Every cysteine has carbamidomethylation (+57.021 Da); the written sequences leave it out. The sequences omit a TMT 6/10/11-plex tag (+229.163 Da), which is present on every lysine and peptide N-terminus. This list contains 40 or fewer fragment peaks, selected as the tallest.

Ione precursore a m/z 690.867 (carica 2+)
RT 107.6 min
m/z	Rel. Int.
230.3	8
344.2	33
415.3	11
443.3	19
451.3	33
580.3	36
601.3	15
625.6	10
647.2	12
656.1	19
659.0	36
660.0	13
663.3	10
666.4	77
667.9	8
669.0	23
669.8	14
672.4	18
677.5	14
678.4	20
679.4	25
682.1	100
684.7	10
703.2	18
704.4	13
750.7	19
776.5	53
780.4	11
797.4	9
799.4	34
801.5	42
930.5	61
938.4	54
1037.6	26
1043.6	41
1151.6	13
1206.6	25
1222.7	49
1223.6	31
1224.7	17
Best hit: NVGTAEELYR - 99%
Mods: only the fixed ones
Cleavages seen: 8 of 9
Precursor neutral mass: 1379.719 Da
Peptide ends: one end was not made by the enzyme
Residues whose order the peaks leave open: G3-T4
Matched peaks:
| m/z | ion |
|---|---|
| 451.3 | y3 +LYR |
| 580.3 | y4 +E |
| 780.4 | y6 +AE |
| 938.4 | y8 +GT |
| 1037.6 | y9 +V |
| 344.2 | b1 +N |
| 443.3 | b2 +V |
| 601.3 | b4 +GT |
| 672.4 | b5 +A |
| 801.5 | b6 +E |
| 930.5 | b7 +E |
| 1043.6 | b8 +L |
| 1206.6 | b9 +Y |
| 415.3 | a2 |
| 682.1 | p-H2O²⁺ |

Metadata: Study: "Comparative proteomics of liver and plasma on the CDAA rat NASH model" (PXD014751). This sample is of Rattus norvegicus origin. Conditions of this sample: strain: Han Wistar (RjHan:WI); time: 12 weeks on diet; diet: CDAA and CSAA animals mixed in one TMT plex. The digestion used trypsin. Instrument: Orbitrap Fusion Lumos, CID. The fragment scans are low resolution (about ±0.5 m/z).